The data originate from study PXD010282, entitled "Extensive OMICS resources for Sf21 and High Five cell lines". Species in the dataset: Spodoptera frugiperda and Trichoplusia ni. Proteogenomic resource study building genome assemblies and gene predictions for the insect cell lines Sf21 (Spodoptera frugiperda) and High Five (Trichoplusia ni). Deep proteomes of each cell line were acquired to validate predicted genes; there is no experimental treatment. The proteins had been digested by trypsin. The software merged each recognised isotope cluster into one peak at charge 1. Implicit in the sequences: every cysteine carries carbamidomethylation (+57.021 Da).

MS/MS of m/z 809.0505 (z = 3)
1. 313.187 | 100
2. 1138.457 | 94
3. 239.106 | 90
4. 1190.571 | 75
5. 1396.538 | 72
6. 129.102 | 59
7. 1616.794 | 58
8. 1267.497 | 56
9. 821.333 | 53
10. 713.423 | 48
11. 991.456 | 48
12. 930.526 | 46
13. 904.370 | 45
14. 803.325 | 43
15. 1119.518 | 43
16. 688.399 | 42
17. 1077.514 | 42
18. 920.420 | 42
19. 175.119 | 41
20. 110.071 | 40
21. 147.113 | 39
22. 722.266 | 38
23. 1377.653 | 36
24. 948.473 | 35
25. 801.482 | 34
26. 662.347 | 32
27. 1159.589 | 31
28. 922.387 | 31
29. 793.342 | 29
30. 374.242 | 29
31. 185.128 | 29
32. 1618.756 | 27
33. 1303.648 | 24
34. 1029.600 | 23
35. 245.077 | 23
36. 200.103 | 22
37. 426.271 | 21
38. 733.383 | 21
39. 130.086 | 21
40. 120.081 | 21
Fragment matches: 147.113 = y1+, 374.242 = y3+, 688.399 = y6+, 801.482 = y7+, 930.526 = y8+, 1029.600 = y9+, 722.266 = b6+, 821.333 = b7+, 922.387 = b8+, 1138.457 = b10+, 1267.497 = b11+, 1396.538 = b12+, 129.102 = y1-H2O+, 130.086 = y1-NH3+, 803.325 = b7-H2O+, 904.370 = b8-H2O+, 793.342 = a7+, 245.077 = internal-DE, 110.071 = immonium H
Proposed peptide: HAEHCSVTTDEEVELTNVNIK
Match probability: 99%
Chemical formula: C100H161N29O39S
Mass error: +2.9 ppm
Explained intensity: 48%
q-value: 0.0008
Protein: E3 ubiquitin-protein ligase (LOC118264759, A0A2H1VK71)
Position in protein: 135-155
Neutral mass: 2424.130 Da
Residues the ladder does not order: H1-S6, T9-D10, T16-V18, N19-I20